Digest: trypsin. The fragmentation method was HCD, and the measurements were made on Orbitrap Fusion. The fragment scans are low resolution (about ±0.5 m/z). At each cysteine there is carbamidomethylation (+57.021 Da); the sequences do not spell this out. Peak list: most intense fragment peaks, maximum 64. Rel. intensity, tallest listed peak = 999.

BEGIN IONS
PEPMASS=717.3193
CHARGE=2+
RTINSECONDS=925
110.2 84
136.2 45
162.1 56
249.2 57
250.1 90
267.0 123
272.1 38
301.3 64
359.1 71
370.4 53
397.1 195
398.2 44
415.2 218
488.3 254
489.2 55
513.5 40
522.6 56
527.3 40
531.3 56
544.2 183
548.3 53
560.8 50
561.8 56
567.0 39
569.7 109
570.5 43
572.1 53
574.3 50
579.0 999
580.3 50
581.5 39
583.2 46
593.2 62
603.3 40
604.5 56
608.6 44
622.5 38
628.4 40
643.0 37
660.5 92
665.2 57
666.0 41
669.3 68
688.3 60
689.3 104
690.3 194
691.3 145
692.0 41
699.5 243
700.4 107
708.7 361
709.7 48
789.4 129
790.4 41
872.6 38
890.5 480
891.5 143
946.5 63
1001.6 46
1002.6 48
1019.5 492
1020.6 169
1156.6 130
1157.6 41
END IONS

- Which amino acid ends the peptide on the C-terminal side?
  Arginine, i.e. R.

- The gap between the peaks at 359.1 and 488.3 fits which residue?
  The distance between the peaks is 129.2, which fits the residue mass of glutamate (E), 129.0.

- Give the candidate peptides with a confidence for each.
  * NYHETVSDESPR (0.99)

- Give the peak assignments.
  110.2 [imm H] | 136.2 [imm Y] | 250.1 [a2] | 272.1 [y2] | 359.1 [y3] | 397.1 [b3-H2O] | 415.2 [b3] | 488.3 [y4] | 489.2 [y4+i] | 527.3 [b4-NH3] | 544.2 [b4] | 579.0 [y10^2] | 603.3 [y5] | 628.4 [b5-NH3] | 660.5 [y11^2] | 690.3 [y6] | 708.7 [p-H2O^2] | 789.4 [y7] | 790.4 [y7+i] | 890.5 [y8] | 891.5 [y8+i] | 946.5 [b8] | 1019.5 [y9] | 1020.6 [y9+i] | 1156.6 [y10] | 1157.6 [y10+i]